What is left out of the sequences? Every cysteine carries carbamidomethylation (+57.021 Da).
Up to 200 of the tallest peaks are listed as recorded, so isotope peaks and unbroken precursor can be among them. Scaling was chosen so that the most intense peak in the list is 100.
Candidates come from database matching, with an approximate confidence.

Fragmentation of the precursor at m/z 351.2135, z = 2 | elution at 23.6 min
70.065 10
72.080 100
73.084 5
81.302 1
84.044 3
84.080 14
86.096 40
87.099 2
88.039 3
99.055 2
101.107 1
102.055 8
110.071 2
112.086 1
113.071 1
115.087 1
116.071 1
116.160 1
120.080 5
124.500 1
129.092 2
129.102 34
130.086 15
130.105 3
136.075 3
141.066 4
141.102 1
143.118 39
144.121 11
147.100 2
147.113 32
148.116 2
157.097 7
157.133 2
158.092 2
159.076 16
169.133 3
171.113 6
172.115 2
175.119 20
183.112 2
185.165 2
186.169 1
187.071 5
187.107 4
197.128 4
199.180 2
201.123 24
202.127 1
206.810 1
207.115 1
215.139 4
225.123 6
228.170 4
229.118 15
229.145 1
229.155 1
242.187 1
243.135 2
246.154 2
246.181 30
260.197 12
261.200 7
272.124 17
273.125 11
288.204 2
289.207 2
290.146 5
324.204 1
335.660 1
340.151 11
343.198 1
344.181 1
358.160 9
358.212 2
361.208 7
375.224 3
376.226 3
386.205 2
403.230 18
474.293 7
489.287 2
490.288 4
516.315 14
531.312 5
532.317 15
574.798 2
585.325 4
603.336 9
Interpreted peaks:
mz,ion
147.11,y1
260.20,y2
375.22,y3
474.29,y4
531.31,y5
171.11,b2
129.10,y1-18
130.09,y1-17
242.19,y2-18
143.12,a2
272.12,internal GVD
72.08,imm V
84.08,imm K-17
86.10,imm L/I
88.04,imm D
101.11,imm K
73.08,imm V+i
87.10,imm L/I+i
130.11,y1-18+i
144.12,a2+i
148.12,y1+i
172.12,b2+i
Sequence: AVGVDLK [probable]
PTMs: none | Theoretical neutral mass: 700.4119 Da | Precursor error: +0.7 ppm | Bond coverage: 5 of 6 | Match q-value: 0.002 | Taxon: Toxoplasma gondii | Neutral mass: 700.412 Da | Order not fixed by the main ion series: A1-V2

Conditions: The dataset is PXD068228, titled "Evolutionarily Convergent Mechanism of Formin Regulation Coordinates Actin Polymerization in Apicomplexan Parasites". organism=Toxoplasma gondii ME49. Conditions of this sample: strain: ME49; extract: in-gel tryptic digest. enzyme=trypsin. These spectra were measured on Orbitrap Eclipse.